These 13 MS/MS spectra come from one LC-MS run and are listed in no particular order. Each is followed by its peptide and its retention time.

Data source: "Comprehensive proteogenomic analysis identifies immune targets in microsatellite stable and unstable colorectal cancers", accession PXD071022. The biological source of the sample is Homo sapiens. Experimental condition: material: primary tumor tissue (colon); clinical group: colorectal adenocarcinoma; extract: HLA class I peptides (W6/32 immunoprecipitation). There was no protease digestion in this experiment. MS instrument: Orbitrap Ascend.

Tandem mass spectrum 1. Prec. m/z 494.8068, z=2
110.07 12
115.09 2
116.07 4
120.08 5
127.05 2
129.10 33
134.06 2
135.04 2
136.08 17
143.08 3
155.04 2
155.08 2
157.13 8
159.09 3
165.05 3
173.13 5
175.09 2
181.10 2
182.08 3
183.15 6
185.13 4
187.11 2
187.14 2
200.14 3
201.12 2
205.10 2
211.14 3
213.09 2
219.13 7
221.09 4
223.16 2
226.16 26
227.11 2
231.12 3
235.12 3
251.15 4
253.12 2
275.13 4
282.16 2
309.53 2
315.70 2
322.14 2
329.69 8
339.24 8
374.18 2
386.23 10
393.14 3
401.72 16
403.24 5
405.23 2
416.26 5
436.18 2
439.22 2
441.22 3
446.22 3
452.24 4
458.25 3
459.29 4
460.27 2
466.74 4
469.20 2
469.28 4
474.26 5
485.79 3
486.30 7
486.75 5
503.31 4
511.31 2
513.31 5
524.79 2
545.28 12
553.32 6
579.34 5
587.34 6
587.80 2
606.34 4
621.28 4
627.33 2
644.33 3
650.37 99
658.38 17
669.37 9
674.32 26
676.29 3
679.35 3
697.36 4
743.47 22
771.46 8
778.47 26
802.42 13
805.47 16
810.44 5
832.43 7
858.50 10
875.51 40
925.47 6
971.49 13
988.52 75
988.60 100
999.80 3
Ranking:
  LPKPHGIRA	99%
Peak annotations: p 988.60, y6 650.37, y7 778.47, immonium H 110.07, y8-17 858.50, b3 339.24, p-17^2 486.30, a2 183.15, y5 553.32, y4 416.26, b2 211.14, int PKPH 460.27, int PHGI 405.23
RT: 28.5 min

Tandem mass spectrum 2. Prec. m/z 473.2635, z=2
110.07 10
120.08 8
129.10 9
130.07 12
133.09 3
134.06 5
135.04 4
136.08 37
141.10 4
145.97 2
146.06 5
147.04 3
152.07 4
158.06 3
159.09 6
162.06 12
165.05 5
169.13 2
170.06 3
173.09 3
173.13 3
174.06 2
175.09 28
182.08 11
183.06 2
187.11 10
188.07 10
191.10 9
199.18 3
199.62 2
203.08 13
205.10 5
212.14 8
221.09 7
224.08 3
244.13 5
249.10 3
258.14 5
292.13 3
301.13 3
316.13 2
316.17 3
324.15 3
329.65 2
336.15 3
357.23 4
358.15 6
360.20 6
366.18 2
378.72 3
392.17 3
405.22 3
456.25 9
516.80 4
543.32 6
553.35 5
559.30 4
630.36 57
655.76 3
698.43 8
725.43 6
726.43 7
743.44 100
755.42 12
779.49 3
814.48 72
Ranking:
  MALSRPVTA	99%
Peak annotations: y7 743.44, y8 814.48, y6 630.36, a2 175.09, b2 203.08, b7 755.42, y2 191.10, y5 543.32, y7-18 725.43, b5 559.30, int LSR 357.23, y2-18 173.09, b3 316.17
RT: 44.2 min

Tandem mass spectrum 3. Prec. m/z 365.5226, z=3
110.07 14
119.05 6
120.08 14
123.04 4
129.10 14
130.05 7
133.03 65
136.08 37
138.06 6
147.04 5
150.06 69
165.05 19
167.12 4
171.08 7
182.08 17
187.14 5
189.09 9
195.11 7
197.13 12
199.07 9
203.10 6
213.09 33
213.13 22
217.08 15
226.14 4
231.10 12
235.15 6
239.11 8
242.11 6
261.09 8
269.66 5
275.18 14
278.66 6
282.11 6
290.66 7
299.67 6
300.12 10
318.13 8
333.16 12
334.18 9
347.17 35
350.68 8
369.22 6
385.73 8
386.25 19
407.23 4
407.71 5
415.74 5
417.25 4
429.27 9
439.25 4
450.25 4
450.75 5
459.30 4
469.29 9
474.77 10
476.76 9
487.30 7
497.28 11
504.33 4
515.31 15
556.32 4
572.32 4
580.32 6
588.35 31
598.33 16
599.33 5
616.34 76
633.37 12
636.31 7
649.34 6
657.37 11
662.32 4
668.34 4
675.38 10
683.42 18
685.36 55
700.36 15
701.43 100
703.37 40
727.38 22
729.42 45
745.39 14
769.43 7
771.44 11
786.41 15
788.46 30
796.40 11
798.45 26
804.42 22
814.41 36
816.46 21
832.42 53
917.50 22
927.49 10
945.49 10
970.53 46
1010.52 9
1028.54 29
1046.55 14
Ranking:
  RTKTEISEM	99%
Peak annotations: a6 701.43, b5 616.34, y1 150.06, b6 729.42, a5 588.35, a7 788.46, b7-18 798.45, a8 917.50, b7 816.46, b3 386.25, b5-18 598.33, b8 945.49, b8-18 927.49, b4-18 469.29, y2-18 261.09, b4 487.30, b5-18^2 299.67, b4-18^2 235.15, b3-17 369.22, a4 459.30
RT: 28.2 min

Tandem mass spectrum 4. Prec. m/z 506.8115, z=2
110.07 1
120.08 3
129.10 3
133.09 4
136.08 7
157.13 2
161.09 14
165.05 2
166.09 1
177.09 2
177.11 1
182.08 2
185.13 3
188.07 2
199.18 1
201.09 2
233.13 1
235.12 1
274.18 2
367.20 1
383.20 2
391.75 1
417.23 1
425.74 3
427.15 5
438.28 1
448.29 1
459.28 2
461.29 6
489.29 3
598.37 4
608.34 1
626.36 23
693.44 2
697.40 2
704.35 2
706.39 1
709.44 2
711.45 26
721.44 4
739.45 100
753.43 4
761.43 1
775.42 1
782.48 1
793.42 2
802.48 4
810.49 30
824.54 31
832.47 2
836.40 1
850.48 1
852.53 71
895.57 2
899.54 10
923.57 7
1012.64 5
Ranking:
  LPARTSIIAA	99%
Peak annotations: b7 739.45, b8 852.53, a8 824.54, a7 711.45, b6 626.36, y2 161.09, y9 899.54, b9 923.57, y8 802.48, a6 598.37, int IA 185.13, y3 274.18, int IA-28 157.13, b4 438.28
RT: 54.0 min

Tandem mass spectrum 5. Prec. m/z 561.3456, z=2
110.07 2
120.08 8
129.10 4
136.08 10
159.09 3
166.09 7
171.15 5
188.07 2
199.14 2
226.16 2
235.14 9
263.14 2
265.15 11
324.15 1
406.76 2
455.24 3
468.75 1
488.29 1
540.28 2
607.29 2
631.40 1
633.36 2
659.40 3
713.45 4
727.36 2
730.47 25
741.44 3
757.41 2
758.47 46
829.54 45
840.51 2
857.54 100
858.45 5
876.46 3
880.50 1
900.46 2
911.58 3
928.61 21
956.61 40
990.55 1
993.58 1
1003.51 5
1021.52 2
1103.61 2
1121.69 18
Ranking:
  KIRNFVVVF	99%
Peak annotations: b7 857.54, b6 758.47, a7 829.54, b8 956.61, a6 730.47, a8 928.61, p 1121.69, y2 265.15, immonium F 120.08, y1 166.09, int VV-28 171.15, b6-17 741.44, b5 659.40, int VV 199.14, b7-17 840.51, a5 631.40, y7 880.50
RT: 87.3 min

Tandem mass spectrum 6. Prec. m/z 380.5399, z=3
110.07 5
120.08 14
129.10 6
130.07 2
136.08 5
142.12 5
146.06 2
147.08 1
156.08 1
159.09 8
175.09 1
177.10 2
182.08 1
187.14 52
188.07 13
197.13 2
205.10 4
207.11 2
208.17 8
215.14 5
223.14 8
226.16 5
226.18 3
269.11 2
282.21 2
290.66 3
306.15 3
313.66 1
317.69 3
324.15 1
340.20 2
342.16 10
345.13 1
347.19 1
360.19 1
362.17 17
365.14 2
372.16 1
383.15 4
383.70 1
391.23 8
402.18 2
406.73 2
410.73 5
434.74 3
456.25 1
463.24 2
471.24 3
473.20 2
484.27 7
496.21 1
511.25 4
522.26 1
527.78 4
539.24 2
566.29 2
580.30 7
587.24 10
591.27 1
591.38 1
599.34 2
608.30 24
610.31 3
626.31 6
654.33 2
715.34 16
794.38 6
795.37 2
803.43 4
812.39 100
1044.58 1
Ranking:
  ITIPKNMHW	99%
Peak annotations: y6 812.39, a2 187.14, int PKNMH 608.30, y5 715.34, y4 587.24, y2 342.16, immonium W 159.09, b2 215.14, int PK 226.16, immonium H 110.07, y1 205.10, int NMH 383.15, int KNMH 511.25, int PKNM 471.24, y7^2 463.24, y6-17 795.37, int MH 269.11, y3 473.20, int PKN 340.20, b2-18 197.13, y2-18 324.15
RT: 76.6 min

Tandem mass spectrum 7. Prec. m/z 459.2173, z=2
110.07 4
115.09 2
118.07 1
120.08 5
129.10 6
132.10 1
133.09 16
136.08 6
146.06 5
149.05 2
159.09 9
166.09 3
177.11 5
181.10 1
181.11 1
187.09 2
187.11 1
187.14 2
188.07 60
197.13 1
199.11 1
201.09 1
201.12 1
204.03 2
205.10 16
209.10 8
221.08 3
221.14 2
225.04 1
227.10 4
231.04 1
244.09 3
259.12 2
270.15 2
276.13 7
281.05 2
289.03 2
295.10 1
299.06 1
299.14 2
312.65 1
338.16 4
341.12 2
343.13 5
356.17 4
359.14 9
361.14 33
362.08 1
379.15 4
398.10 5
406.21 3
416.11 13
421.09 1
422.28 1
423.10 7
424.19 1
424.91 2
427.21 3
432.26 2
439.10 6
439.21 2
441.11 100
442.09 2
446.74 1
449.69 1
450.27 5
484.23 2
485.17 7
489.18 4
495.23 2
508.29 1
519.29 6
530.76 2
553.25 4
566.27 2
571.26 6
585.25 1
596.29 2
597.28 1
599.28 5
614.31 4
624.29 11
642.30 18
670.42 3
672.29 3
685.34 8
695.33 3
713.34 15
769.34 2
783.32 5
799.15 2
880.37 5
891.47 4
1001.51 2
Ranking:
  HAFAGSAAW	99%
Peak annotations: b7 642.30, y1 205.10, b8 713.34, b7-18 624.29, immonium W 159.09, b2 209.10, a8 685.34, y2 276.13, b6 571.26, immonium F 120.08, a7 614.31, b3-18 338.16, b6-18 553.25, b3 356.17, immonium H 110.07, b8-18 695.33, b4 427.21, b5 484.23, y1-18 187.09, a2 181.11, b7-18^2 312.65
RT: 59.4 min

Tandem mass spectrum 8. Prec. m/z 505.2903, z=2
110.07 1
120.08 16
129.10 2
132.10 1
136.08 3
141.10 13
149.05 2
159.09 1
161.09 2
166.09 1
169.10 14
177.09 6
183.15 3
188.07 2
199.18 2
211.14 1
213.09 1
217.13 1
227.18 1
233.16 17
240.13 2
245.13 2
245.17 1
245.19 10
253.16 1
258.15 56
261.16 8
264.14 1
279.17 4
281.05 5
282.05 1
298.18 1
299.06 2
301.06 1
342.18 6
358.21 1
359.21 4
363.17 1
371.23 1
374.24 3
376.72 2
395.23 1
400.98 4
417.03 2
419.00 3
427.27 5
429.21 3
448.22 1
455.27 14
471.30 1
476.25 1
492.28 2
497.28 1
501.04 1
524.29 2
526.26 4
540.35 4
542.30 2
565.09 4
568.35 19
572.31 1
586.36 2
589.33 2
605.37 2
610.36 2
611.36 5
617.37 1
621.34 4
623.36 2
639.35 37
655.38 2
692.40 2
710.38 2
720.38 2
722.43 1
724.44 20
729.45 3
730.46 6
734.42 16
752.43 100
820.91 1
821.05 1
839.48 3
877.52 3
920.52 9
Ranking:
  LPSPPFLPAA	99%
Peak annotations: b7 752.43, y3 258.15, b6 639.35, a7 724.44, int FL-28 233.16, b7-18 734.42, immonium F 120.08, int PA 169.10, int PPFL 455.27, int PA-28 141.10, b9 920.52, int FL 261.16, int PPF 342.18, a6 611.36, b6-18 621.34, int PSPPF 526.26, int SPPF 429.21, a2 183.15, y2 161.09, y3-18 240.13, int PPFLPA 623.36, b5 492.28, int PF 245.13, int PF-28 217.13, b3 298.18, int PFL 358.21, b2 211.14, b4 395.23, y4 371.23
RT: 105.0 min

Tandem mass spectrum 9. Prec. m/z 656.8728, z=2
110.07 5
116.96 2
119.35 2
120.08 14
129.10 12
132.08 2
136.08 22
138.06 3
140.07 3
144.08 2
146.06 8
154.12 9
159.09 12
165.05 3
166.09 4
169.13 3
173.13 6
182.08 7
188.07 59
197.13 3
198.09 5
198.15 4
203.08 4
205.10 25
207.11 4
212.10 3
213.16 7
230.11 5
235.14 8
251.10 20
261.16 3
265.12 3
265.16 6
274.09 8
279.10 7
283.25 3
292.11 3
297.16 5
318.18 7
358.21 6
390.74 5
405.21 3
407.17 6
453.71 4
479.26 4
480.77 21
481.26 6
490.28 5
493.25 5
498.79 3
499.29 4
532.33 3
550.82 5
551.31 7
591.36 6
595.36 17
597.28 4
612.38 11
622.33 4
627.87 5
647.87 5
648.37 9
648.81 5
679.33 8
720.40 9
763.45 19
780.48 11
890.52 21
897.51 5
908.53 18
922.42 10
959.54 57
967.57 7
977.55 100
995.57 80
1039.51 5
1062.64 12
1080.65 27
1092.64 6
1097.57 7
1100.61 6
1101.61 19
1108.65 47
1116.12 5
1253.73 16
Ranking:
  QTIRLPAQSIW	99%
Peak annotations: b9-18 977.55, b9 995.57, b10 1108.65, a10 1080.65, y1 205.10, b8-18 890.52, b7-17 763.45, b8 908.53, b5-17 595.36, immonium W 159.09, b7 780.48, b5 612.38, a9 967.57, y2 318.18, p-18^2 647.87, int PAQ 297.16, b7^2 390.74, b2 230.11, b4 499.29, y3 405.21, b2-18 212.10
RT: 95.1 min

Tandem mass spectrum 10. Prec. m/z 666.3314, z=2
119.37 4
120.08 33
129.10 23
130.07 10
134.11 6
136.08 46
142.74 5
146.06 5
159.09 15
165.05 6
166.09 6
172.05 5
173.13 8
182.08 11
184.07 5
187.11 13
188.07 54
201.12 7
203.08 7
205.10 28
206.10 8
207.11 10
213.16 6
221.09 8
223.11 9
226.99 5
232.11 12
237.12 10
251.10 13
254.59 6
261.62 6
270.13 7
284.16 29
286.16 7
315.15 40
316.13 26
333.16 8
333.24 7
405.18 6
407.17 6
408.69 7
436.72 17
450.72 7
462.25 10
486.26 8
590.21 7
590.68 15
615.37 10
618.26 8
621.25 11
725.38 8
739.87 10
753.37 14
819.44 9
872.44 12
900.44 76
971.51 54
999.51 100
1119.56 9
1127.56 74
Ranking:
  YAARQYFVQW	99%
Peak annotations: b8 999.51, b7 900.44, b9 1127.56, a8 971.51, immonium Y 136.08, y2-18 315.15, immonium F 120.08, y1 205.10, y2-17 316.13, immonium W 159.09, b6 753.37, a7 872.44, b4 462.25, a2 207.11, y2 333.16, a6 725.38, b7^2 450.72
RT: 92.6 min

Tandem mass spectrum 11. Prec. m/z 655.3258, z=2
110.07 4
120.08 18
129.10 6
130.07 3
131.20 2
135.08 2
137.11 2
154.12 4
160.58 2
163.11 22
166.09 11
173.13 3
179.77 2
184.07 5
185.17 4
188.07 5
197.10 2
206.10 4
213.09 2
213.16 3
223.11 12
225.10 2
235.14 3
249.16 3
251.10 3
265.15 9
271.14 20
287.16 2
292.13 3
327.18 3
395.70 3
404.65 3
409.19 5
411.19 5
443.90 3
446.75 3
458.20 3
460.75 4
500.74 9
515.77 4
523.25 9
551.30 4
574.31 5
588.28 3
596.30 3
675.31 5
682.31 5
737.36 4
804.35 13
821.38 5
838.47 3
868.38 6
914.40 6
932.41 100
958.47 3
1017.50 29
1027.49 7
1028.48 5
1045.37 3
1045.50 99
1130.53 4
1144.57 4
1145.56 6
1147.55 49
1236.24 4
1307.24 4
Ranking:
  SYLSHSEQLVF	99%
Peak annotations: b8 932.41, b9 1045.50, a9 1017.50, immonium F 120.08, b7 804.35, a2 223.11, y1 166.09, b9^2 523.25, y2 265.15, b9-18 1027.49, b8-18 914.40, b9-17 1028.48, b6 675.31, immonium H 110.07, b10 1144.57, int LV-28 185.17, int LV 213.16, b5 588.28, b2 251.10, b8-17^2 458.20, int SH-28 197.10, int SH 225.10
RT: 88.3 min

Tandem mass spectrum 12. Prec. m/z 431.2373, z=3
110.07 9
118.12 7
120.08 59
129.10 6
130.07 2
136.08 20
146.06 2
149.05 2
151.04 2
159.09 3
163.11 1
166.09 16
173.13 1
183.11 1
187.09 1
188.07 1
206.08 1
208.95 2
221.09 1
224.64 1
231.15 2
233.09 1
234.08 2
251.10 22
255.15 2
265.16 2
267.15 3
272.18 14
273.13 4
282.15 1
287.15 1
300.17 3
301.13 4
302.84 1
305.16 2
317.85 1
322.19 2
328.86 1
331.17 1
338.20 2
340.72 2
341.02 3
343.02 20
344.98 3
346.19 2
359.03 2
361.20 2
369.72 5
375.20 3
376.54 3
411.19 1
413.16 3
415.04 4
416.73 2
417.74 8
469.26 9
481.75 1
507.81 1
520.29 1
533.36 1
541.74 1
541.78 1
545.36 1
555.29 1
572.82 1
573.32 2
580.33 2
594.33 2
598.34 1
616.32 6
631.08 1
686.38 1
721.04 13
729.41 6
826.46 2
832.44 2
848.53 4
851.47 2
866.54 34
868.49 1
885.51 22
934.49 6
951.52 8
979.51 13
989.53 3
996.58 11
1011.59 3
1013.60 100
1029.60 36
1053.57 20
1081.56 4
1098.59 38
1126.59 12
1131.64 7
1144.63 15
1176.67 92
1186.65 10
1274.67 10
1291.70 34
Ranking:
  DYKRLFFRF	99%
Peak annotations: y7 1013.60, y8 1176.67, immonium F 120.08, p 1291.70, a2 251.10, y6 885.51, immonium Y 136.08, y1 166.09, y7-17 996.58, y3 469.26, y4 616.32, y5 729.41, y2 322.19, y2-17 305.16, y8-17^2 580.33, b4^2 282.15, y6-17 868.49, int KRLF 545.36
RT: 94.6 min

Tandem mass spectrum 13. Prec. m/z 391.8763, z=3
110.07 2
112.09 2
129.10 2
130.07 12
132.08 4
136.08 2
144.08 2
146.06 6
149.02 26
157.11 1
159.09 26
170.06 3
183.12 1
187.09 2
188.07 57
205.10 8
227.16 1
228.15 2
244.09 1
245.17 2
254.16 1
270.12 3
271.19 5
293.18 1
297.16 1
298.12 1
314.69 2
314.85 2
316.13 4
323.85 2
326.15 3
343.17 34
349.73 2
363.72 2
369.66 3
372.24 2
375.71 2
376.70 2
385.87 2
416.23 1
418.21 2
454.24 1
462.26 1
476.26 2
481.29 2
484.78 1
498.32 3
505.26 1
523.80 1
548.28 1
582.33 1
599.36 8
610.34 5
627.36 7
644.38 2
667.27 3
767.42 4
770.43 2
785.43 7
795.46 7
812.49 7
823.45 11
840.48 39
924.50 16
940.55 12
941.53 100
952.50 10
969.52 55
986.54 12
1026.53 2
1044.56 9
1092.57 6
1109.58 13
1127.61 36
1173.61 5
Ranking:
  RADKRVNEW	99%
Peak annotations: a8 941.53, b8 969.52, b7 840.48, b3 343.17, immonium W 159.09, b7-17 823.45, b8-17 952.50, y1 205.10, a7 812.49, p 1173.61, y2-18 316.13, int KRVN 498.32, b3-17 326.15, b8-18^2 476.26, p-18^3 385.87, b6^2 363.72, b2 228.15, y1-18 187.09, immonium R-17 112.09, y6^2 416.23, b4-17 454.24
RT: 25.6 min